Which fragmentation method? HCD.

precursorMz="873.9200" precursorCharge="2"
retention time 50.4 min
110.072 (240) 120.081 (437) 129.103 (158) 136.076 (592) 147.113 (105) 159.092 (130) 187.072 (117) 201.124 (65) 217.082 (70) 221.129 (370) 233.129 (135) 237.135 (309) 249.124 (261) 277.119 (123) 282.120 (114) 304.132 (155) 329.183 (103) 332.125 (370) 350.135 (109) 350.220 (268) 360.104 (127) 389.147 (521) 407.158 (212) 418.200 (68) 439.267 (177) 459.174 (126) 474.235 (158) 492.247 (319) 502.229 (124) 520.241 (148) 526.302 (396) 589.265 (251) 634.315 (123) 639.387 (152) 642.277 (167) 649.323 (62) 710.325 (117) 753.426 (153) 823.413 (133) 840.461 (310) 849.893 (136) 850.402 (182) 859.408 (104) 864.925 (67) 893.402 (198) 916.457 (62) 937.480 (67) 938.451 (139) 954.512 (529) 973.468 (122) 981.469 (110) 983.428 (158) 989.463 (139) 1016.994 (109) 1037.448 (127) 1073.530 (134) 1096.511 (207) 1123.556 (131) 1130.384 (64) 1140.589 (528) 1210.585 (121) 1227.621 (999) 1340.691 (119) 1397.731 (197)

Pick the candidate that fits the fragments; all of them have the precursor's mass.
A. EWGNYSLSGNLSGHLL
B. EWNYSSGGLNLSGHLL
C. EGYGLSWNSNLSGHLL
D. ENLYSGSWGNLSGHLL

Choice C (EGYGLSWNSNLSGHLL).

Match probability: 0.90
Interpreted peaks:
  110.07 imm. H
  136.08 imm. Y
  159.09 imm. W
  187.07 b2
  201.12 int(LS)
  282.12 int(SGH)
  332.13 b3-H2O
  350.14 b3
  389.15 b4-H2O
  407.16 b4
  439.27 y4
  492.25 a5
  502.23 b5-H2O
  520.24 b5
  526.30 y5
  589.27 b6-H2O
  639.39 y6
  753.43 y7
  840.46 y8
  864.93 precursor-H2O++
  937.48 y9-NH3
  954.51 y9
  1123.56 y10-NH3
  1140.59 y10
  1210.59 y11-NH3
  1227.62 y11
  1340.69 y12
  1397.73 y13